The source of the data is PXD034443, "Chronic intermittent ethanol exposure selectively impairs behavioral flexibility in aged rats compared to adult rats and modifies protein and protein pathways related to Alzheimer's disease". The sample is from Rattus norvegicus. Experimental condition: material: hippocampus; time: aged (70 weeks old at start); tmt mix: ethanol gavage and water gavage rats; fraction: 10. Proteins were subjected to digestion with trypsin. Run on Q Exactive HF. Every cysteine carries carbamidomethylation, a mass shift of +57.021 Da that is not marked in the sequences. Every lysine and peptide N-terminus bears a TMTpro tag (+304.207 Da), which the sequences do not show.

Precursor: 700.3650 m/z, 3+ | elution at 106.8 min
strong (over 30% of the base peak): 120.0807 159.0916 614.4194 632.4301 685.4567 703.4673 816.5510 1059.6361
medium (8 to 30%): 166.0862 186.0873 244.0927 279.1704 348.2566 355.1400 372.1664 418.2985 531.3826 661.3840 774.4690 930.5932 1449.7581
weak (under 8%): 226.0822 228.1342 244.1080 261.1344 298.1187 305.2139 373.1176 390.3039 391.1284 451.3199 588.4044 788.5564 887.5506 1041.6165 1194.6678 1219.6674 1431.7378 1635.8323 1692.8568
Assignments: [(120.08, "Imm-F"), (159.09, "Imm-W"), (166.09, "y1"), (186.09, "internal GQ"), (226.08, "internal NE-H2O"), (228.13, "internal LN"), (244.09, "internal NE"), (244.11, "internal WG"), (279.17, "y2"), (305.21, "whole tag"), (372.17, "internal WGQ"), (373.12, "internal ECT-H2O"), (390.30, "a1"), (391.13, "internal ECT"), (418.30, "b1"), (531.38, "b2"), (614.42, "b3-H2O"), (632.43, "b3"), (685.46, "b4-H2O"), (703.47, "b4"), (788.56, "a5"), (816.55, "b5"), (930.59, "b6"), (1041.62, "b7-H2O"), (1059.64, "b7"), (1219.67, "b8"), (1431.74, "b10-H2O"), (1449.76, "b10"), (1635.83, "b11"), (1692.86, "b12")]
Peptide candidates:
* LLTALNECTEWGQIF, probability 0.99
Mods: only the fixed ones; Elemental formula: C89[13C]7H148N20[15N]2O28S; Theoretical neutral mass: 2098.0730 Da; Precursor mass error: +0.1 ppm; Explained intensity: 90%; Bonds covered: 13 of 14; Observed mass: 2098.073 Da; Specificity: one end was not made by the enzyme; Order not fixed by the main ion series: T9-E10